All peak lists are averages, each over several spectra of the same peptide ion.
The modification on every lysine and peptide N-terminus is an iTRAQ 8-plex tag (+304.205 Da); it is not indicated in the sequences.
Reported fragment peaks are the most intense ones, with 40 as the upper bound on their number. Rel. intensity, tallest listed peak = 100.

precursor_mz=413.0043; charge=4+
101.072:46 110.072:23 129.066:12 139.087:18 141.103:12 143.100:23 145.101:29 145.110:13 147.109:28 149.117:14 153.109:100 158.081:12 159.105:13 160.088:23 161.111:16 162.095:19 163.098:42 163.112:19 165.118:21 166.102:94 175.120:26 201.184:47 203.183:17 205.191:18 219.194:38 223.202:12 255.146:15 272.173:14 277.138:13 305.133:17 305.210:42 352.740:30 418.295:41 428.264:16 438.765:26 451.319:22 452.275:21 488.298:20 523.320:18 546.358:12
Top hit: LQQVGDKPR 99%
Molecular formula: C58[13C]14H125N21[15N]2O20; Matched intensity: 26%; Taxon: Escherichia coli; Residues whose order the peaks leave open: G5-D6
Explained peaks: 101.072 [immonium Q] | 175.120 [y1] | 255.146 [y2-NH3] | 272.173 [y2] | 305.210 [intact tag] | 352.740 [y3++] | 418.295 [b1] | 438.765 [y5++] | 488.298 [y6++] | 546.358 [b2]

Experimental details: In terms of species, the sample is from Escherichia coli. Fragmentation = HCD.